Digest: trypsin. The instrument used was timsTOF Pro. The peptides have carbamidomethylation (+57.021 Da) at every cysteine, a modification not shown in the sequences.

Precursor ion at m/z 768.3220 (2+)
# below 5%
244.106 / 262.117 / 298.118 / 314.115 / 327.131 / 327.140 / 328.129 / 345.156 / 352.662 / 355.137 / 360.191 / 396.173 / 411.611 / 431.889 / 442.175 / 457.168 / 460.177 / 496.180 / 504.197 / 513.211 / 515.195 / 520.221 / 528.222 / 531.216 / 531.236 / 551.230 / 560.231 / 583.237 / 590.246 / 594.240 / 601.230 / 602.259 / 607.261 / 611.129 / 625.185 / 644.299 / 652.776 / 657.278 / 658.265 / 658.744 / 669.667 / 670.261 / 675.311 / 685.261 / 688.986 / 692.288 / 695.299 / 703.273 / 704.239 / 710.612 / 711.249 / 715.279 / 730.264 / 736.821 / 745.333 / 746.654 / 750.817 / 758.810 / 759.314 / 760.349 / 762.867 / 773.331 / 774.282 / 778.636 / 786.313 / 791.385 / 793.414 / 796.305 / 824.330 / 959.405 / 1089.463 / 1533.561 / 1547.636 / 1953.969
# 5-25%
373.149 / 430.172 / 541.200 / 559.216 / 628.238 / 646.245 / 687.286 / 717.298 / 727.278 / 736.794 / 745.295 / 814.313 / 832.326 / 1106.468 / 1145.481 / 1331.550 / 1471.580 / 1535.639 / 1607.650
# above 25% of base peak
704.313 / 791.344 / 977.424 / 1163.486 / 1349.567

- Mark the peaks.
  y5 at 607.261, y6 +P at 704.313, y6^2+ at 352.662, y7 +S at 791.344, y7^2+ at 396.173, y8 +W at 977.424, y9 +E at 1106.468, y10 +G at 1163.486, y11 +W at 1349.567, b3 +GEW at 373.149, b4 +G at 430.172, b5 +E at 559.216, b6 +W at 745.295, b7 +S at 832.326, y6-17 at 687.286, y7-18 at 773.331, y8-18 at 959.405, y10-18 at 1145.481, y11-18 at 1331.550, b3-18 at 355.137, b5-18 at 541.200, b6-18 at 727.278, b7-18 at 814.313, a3 at 345.156, a5 at 531.216, a6 at 717.298, precursor-18^2+ at 759.314, precursor at 1535.639, WG internal at 244.106

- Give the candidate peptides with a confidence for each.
  - GEWGEWSPSCQGR (99%)

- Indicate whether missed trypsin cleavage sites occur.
  None.